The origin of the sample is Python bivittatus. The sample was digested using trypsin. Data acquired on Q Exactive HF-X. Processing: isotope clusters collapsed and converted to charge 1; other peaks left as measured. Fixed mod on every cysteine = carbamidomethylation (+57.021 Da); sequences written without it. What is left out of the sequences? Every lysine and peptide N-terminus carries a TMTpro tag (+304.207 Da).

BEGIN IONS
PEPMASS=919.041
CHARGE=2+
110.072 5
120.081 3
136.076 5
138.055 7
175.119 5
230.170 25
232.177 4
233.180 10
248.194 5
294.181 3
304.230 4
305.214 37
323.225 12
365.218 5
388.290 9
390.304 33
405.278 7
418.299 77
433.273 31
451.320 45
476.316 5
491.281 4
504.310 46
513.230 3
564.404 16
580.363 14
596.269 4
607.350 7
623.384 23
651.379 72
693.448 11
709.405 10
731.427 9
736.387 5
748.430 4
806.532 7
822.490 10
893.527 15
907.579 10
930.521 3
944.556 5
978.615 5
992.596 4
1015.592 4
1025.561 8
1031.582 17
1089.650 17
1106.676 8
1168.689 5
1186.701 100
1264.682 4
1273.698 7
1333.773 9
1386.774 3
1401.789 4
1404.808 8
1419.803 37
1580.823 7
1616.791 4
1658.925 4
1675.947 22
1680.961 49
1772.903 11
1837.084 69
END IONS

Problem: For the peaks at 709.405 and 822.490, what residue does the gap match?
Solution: Observed difference: 113.085. Matching residue: leucine or isoleucine (L/I). Residue mass: 113.084.

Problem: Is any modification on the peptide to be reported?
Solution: No, there is none to report.

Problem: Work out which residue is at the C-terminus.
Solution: Lysine, i.e. K.

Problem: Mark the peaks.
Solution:
120.081: imm(F)
294.181: internal PPV
305.214: intact tag
365.218: internal PPVA
405.278: a1
433.273: b1
451.320: y1
476.316: a2
504.310: b2
580.363: y2
623.384: a3
651.379: b3
709.405: y3
748.430: b4
822.490: y4
893.527: y5
944.556: b6
992.596: y6
1015.592: b7
1089.650: y7
1168.689: y8-H2O
1186.701: y8
1333.773: y9
1404.808: y10
1837.084: p

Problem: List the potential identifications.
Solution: QAFPPVALEEK [very high]

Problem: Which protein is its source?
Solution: non-specific serine/threonine protein kinase (ALPK3, A0A9F2MY22), residues 565 to 575.

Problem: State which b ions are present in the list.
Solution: b1, b2, b3, b4, b6 and b7.